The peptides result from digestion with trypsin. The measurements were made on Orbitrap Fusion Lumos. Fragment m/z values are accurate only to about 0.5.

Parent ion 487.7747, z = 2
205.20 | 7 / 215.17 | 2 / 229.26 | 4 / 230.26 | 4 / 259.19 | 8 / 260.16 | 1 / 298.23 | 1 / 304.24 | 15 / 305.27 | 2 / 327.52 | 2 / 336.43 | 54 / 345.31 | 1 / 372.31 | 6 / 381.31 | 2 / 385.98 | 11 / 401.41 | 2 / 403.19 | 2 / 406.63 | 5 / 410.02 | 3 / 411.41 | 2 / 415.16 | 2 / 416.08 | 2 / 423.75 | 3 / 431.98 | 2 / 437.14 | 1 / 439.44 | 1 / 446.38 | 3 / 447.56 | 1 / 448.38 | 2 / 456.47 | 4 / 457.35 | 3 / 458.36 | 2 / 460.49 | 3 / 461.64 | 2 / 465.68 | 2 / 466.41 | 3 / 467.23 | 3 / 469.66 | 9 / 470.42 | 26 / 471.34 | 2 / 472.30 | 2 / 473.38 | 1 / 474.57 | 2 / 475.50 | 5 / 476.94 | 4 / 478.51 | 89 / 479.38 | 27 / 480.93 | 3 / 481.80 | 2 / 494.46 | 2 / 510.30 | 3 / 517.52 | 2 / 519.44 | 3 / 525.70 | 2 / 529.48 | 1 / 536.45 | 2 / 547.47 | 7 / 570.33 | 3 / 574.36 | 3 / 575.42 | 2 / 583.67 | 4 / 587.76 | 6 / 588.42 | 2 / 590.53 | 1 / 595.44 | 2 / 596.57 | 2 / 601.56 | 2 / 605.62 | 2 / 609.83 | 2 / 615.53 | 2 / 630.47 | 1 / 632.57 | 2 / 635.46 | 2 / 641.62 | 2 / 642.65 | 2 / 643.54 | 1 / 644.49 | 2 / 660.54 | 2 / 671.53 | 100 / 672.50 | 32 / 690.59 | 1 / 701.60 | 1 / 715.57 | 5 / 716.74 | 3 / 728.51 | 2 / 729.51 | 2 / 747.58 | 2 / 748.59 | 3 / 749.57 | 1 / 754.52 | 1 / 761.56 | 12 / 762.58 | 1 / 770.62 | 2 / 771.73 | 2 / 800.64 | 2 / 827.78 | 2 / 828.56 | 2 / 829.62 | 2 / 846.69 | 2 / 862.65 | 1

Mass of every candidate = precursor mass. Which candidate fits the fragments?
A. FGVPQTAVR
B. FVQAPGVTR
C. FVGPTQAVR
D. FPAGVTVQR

Chosen: A (FGVPQTAVR).

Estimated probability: 99%
Fragment matches: {"b2": 205.20, "b3": 304.24, "y6²⁺": 336.43, "y7²⁺": 385.98, "y4": 446.38, "parent-H2O²⁺": 478.51, "y5": 574.36, "y6": 671.53, "y6 isotope": 672.50, "b8": 800.64}